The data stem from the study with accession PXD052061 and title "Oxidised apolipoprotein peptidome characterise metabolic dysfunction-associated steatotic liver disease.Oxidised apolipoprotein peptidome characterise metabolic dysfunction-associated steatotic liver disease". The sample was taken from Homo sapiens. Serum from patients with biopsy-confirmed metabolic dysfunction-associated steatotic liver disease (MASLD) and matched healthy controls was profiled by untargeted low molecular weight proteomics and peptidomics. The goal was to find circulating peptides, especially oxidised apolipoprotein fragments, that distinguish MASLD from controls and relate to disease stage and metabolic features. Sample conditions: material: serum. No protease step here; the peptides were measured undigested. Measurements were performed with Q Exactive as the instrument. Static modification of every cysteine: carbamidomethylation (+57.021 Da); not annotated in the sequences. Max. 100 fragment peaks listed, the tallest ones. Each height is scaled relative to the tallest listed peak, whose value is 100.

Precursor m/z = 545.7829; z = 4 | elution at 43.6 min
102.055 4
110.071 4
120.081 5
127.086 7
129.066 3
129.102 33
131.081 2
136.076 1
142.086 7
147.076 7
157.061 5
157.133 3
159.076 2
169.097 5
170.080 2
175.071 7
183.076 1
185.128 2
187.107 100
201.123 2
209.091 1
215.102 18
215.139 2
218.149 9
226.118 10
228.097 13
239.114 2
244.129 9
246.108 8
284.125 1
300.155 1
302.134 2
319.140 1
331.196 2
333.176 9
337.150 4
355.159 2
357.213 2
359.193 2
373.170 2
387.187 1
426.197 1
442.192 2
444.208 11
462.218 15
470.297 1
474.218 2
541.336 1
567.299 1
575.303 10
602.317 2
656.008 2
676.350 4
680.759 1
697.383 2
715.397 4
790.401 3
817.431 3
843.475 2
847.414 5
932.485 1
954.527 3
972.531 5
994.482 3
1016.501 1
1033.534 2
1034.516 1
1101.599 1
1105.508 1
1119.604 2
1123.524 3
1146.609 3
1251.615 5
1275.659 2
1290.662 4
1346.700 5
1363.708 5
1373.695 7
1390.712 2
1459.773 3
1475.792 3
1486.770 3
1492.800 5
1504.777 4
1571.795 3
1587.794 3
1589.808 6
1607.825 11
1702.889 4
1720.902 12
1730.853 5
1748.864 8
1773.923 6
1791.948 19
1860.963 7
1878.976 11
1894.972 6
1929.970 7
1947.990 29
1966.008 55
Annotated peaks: 218.149 -> y2, 333.176 -> y3, 462.218 -> y4, 575.303 -> y5, 676.350 -> y6, 847.414 -> y8, 994.482 -> y9, 1123.524 -> y10, 1251.615 -> y11, 1492.800 -> y13, 1607.825 -> y14, 1720.902 -> y15, 1791.948 -> y16, 1878.976 -> y17, 1966.008 -> y18, 656.008 -> y18+++, 215.102 -> b2, 302.134 -> b3, 1390.712 -> b13, 201.123 -> y2-NH3, 444.208 -> y4-H2O, 387.187 -> y7-NH3++, 1105.508 -> y10-H2O, 1346.700 -> y12-H2O, 1589.808 -> y14-H2O, 1702.889 -> y15-H2O, 1773.923 -> y16-H2O, 1860.963 -> y17-H2O, 1947.990 -> y18-H2O, 284.125 -> b3-H2O, 442.192 -> b5-H2O, 1373.695 -> b13-NH3, 1587.794 -> b15-H2O, 187.107 -> a2, 131.081 -> internal-SA-CO, 147.076 -> internal-SS-CO, 157.061 -> internal-SS-H2O, 157.133 -> internal-AL-CO, 159.076 -> internal-SA, 175.071 -> internal-SS, 185.128 -> internal-AL, 215.139 -> internal-TL, 228.097 -> internal-SSA-H2O, 244.129 -> internal-DK, 246.108 -> internal-SSA, 300.155 -> internal-ALD, 319.140 -> internal-FGN, 355.159 -> internal-EDK-H2O, 357.213 -> internal-LDK, 359.193 -> internal-SSAL, 373.170 -> internal-EDK, 470.297 -> internal-LDKL, 102.055 -> imm. E, 120.081 -> imm. F
Sequence: DVSSALDKLKEFGNTLEDKA (confidence 99%)
Explained intensity: 72%
Bonds covered: 16 of 19
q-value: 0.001
Source protein: Apolipoprotein C-I (APOC1, P02654)
Precursor neutral mass: 2179.102 Da
Order not shown by the fragments: D1-V2, K8-L9, K19-A20